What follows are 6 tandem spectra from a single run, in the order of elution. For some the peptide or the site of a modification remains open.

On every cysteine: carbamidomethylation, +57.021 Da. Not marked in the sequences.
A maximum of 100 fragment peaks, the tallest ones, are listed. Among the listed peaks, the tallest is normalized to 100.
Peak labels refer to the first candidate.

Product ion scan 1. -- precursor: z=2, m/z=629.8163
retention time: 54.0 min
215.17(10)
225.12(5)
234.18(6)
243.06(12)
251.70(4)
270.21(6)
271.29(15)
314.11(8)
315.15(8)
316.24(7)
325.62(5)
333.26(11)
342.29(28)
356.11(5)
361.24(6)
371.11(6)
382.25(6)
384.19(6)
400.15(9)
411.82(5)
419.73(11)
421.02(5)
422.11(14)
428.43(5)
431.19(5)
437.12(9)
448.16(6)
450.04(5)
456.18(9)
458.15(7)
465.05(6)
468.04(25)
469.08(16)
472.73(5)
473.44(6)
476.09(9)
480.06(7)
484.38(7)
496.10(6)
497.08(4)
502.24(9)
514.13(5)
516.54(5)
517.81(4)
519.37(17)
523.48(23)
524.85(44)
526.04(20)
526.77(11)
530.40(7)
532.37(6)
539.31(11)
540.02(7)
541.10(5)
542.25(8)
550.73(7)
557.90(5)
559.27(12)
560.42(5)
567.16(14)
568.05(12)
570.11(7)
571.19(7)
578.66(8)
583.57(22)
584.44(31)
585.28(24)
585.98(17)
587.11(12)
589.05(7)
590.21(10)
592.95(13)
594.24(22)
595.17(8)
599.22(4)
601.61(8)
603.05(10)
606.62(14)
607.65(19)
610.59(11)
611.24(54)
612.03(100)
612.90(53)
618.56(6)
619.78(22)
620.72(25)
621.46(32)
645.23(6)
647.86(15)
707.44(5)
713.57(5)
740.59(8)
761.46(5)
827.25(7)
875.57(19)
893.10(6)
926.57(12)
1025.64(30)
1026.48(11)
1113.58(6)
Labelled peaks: y2 = 234.18 | y3 = 333.26 | y5 = 519.37 | y8 = 875.57 | y10^2 = 559.27 | b3 = 384.19 | b6 = 740.59 | b8 = 926.57 | b9 = 1025.64 | p-H2O^2 = 620.72 | b9 isotope = 1026.48
Ranking:
1) [Formyl]-LNQDQLDAVSK (confidence 0.40)
2) another sequence or form (confidence 0.60)

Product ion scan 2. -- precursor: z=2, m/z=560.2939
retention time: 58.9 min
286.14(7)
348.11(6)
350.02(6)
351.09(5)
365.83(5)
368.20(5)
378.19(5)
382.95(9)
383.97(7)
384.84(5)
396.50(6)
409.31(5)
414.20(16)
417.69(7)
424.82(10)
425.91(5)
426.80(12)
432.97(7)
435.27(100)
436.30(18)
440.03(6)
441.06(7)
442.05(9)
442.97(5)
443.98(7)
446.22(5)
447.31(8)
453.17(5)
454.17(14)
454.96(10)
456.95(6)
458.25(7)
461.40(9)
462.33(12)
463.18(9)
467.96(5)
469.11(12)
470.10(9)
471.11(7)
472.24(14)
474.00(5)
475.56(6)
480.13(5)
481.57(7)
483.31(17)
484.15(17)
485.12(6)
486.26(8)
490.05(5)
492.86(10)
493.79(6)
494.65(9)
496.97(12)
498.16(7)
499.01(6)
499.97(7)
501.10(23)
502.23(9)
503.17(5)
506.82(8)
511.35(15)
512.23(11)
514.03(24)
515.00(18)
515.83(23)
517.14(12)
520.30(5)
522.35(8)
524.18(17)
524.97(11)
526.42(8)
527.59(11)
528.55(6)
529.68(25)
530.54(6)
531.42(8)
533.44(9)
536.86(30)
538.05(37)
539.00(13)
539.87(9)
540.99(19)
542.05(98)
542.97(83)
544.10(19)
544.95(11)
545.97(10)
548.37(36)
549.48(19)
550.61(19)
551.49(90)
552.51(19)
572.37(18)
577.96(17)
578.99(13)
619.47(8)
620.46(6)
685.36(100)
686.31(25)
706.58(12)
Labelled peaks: y3 = 435.27 | y4 = 548.37 | y5 = 619.47 | b3 = 286.14 | b4 = 414.20 | b6 = 572.37 | b7 = 685.36 | p-H2O^2 = 551.49 | y3 isotope = 436.30 | b7 isotope = 686.31
Ranking:
1) [Formyl]-GLSQSALPYR (confidence 0.85)
2) another sequence or form (confidence 0.15)
Intensity explained: 28%; Protein's organism: Homo sapiens

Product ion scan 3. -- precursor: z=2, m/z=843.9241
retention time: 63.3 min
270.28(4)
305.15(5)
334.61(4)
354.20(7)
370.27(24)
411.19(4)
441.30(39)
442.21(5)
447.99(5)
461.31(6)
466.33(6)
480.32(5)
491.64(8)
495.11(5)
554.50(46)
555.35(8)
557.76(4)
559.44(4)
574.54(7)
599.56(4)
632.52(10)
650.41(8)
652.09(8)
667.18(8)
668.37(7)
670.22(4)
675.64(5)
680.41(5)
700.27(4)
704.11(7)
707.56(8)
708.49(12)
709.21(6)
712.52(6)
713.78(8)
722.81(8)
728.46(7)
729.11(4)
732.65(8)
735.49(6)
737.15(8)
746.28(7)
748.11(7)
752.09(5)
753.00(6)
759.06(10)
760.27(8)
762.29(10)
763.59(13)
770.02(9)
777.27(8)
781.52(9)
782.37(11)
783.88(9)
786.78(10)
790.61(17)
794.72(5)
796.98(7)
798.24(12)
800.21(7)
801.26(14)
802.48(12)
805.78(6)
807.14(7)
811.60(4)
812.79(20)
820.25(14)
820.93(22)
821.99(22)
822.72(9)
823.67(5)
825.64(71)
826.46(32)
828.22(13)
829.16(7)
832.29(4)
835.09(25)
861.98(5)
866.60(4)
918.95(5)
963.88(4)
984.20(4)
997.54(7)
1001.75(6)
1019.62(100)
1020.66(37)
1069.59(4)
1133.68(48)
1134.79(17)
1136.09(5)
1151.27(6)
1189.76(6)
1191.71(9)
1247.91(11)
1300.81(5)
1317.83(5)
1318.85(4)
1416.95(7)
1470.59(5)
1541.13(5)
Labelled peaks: y4 = 480.32 | y6 = 680.41 | y9 = 1019.62 | y10 = 1133.68 | y12 = 1317.83 | y13 = 1416.95 | b3 = 370.27 | b4 = 441.30 | b5 = 554.50 | y12-NH3 = 1300.81 | b6-H2O = 650.41 | b11-H2O = 1189.76 | p-H2O^2 = 835.09 | b4 isotope = 442.21 | b5 isotope = 555.35 | y9 isotope = 1020.66 | y10 isotope = 1134.79 | y12 isotope = 1318.85
Ranking:
1) [Formyl]-NQVALNPQNTVFDAK (confidence 0.90)
Intensity explained: 36%; Protein's organism: Homo sapiens

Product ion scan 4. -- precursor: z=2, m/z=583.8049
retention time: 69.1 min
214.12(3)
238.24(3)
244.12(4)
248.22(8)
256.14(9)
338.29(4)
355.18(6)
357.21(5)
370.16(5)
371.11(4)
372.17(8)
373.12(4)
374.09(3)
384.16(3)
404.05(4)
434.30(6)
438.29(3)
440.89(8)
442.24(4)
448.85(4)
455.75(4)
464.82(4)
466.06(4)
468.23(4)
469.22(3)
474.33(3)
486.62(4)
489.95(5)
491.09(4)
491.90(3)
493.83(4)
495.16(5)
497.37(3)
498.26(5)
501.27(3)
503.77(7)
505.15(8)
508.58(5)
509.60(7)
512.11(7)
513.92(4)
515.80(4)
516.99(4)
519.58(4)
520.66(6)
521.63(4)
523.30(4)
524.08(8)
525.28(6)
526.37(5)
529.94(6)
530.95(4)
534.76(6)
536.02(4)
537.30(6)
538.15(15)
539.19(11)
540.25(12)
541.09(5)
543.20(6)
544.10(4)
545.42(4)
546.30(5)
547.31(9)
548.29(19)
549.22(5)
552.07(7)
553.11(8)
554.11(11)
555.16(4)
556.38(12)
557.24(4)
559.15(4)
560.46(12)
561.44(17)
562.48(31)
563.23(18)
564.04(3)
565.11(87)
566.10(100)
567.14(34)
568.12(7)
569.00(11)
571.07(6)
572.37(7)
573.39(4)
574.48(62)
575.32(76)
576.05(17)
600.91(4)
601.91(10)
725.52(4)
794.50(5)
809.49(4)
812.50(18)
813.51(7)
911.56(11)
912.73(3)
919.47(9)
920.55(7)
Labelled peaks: y2 = 248.22 | y4 = 434.30 | y5 = 562.48 | y6 = 725.52 | y7 = 812.50 | y8 = 911.56 | b2 = 256.14 | b3 = 355.18 | b4 = 442.24 | b8 = 919.47 | y7-H2O = 794.50 | b2-H2O = 238.24 | b3-NH3 = 338.29 | p-H2O^2 = 574.48 | y7 isotope = 813.51 | y8 isotope = 912.73 | b8 isotope = 920.55
Ranking:
1) [Formyl]-VQVSYKGETK (confidence 0.85)
2) another sequence or form (confidence 0.15)
Intensity explained: 20%; Protein's organism: Homo sapiens

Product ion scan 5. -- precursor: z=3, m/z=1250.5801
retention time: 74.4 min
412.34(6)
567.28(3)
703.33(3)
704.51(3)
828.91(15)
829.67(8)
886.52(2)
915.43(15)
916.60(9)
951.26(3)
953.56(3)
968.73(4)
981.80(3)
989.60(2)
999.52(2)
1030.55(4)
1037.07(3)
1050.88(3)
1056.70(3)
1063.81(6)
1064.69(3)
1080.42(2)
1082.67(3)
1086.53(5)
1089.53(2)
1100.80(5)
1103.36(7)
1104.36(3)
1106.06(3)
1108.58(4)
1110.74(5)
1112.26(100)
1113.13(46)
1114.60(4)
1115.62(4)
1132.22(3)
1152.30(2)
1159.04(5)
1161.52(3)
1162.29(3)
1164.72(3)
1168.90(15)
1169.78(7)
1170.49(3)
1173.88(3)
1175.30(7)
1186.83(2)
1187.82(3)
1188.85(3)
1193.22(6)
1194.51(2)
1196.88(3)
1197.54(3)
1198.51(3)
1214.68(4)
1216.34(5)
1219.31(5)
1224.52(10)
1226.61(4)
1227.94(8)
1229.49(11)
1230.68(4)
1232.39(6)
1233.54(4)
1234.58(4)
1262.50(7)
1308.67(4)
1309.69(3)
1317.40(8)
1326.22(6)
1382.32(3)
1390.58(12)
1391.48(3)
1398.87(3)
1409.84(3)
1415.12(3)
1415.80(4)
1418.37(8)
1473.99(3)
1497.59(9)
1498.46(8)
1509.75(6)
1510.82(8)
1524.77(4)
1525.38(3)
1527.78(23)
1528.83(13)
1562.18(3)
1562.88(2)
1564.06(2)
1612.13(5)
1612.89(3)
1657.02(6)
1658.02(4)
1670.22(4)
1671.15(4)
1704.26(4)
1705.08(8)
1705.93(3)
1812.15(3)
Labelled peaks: y4 = 412.34 | y6 = 703.33 | y8 = 915.43 | y9 = 1030.55 | y14^2 = 828.91 | y19^2 = 1112.26 | y20^2 = 1168.90 | y23^2 = 1326.22 | y24^2 = 1390.58 | y26^2 = 1497.59 | y27^2 = 1562.18 | b15 = 1527.78 | b15-H2O = 1509.75 | y8 isotope = 916.60 | b15 isotope = 1528.83
Ranking:
1) VGANGEVETLEQ[Deamidated]GELPPQEDPSWQKDPDYQPPAK (confidence 0.20)
2) VGANGEVETLEQGELPPQ[Deamidated]EDPSWQKDPDYQPPAK (confidence 0.05)
3) another sequence or form (confidence 0.75)
Localization is not certain.

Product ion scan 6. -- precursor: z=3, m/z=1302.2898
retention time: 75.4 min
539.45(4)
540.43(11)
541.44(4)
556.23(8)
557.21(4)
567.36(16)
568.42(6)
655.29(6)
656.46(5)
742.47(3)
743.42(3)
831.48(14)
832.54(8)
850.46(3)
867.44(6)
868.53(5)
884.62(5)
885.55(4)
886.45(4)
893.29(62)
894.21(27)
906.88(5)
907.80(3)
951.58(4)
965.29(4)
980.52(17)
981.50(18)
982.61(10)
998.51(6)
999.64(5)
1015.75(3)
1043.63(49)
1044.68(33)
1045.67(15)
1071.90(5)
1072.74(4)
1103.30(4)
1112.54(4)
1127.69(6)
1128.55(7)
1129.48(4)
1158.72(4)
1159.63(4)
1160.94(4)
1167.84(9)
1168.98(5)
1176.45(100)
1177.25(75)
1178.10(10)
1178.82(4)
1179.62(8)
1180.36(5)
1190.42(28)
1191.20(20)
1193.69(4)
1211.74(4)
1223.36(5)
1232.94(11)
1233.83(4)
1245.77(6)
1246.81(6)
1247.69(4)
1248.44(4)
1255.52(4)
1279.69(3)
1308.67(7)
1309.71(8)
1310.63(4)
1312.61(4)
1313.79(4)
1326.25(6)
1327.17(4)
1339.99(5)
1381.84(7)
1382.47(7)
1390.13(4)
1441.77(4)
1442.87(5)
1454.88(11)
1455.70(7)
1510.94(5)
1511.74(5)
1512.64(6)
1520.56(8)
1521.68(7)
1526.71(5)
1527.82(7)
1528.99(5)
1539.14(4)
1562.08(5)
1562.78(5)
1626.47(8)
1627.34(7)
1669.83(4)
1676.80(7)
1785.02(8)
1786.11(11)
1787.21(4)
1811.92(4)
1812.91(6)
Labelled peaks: y5 = 540.43 | y7 = 831.48 | y9 = 1043.63 | y10 = 1158.72 | y15 = 1785.02 | y15^2 = 893.29 | y20^2 = 1176.45 | y21^2 = 1232.94 | y26^2 = 1510.94 | y31^3 = 1179.62 | b6 = 556.23 | b7 = 655.29 | b10 = 998.51 | b12 = 1255.52 | b13 = 1312.61 | b14 = 1441.77 | b9-H2O = 867.44 | b10-H2O = 980.52 | b10-NH3 = 981.50 | y5 isotope = 541.44 | b6 isotope = 557.21 | y7 isotope = 832.54 | b10-NH3 isotope = 982.61 | b10 isotope = 999.64 | y9 isotope = 1044.68 | b14 isotope = 1442.87 | y15 isotope = 1786.11
Ranking:
1) [Formyl]-VGANGEVETLEQGELPPQEDPSWQKDPDYQPPAKK (confidence 0.35)
2) another sequence or form (confidence 0.65)

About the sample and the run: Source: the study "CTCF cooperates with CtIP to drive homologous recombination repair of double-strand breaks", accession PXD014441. The origin of the sample is Homo sapiens. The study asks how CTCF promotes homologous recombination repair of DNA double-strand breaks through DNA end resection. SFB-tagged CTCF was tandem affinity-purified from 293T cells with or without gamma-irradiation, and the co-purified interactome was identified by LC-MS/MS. Experimental condition: strain: HEK293T; material: cells; genotype: transient expression of SFB-tagged CTCF; treatment: untreated; dose: 0 Gy; extract: SFB tandem affinity pull-down (streptavidin, S-protein), in-gel trypsin digest. Cleavage enzyme: trypsin. MS instrument: Orbitrap Fusion Lumos | fragmentation: CID. Fragment tolerance: 0.5 m/z.